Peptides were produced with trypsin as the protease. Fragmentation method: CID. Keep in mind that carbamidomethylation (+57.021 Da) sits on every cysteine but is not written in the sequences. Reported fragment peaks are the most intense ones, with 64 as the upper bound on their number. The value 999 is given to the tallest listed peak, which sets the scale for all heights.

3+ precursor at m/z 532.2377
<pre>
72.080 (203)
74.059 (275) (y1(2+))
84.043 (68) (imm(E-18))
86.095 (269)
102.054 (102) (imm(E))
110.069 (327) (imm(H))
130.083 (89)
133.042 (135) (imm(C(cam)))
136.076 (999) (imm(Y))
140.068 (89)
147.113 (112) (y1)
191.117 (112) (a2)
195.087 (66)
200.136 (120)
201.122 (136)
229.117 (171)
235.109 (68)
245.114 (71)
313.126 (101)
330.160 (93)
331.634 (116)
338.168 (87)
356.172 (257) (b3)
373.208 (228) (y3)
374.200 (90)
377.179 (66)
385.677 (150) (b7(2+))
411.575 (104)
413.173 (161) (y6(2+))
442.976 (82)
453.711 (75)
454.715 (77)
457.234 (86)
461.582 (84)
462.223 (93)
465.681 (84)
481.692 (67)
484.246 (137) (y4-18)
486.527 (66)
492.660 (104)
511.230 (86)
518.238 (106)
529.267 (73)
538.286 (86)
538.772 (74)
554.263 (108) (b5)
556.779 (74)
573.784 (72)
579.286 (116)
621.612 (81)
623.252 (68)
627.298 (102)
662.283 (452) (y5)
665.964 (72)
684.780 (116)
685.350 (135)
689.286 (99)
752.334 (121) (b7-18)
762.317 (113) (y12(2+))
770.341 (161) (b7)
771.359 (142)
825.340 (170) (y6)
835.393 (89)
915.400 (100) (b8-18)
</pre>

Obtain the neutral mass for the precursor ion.
The m/z less the proton mass (1.00728), all multiplied by 3, is 1593.691 Da.

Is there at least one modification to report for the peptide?
No modification to report.

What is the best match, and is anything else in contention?
AFHPTDTYCEPEK, probability 98%

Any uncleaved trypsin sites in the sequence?
Zero missed sites.

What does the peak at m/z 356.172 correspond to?
The peak at m/z 356.172 is the ion b3, which here means the first 3 residues (AFH), charge 1+.

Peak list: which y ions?
y1, y3, y5, y6 and y12.

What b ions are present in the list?
b3, b5 and b7.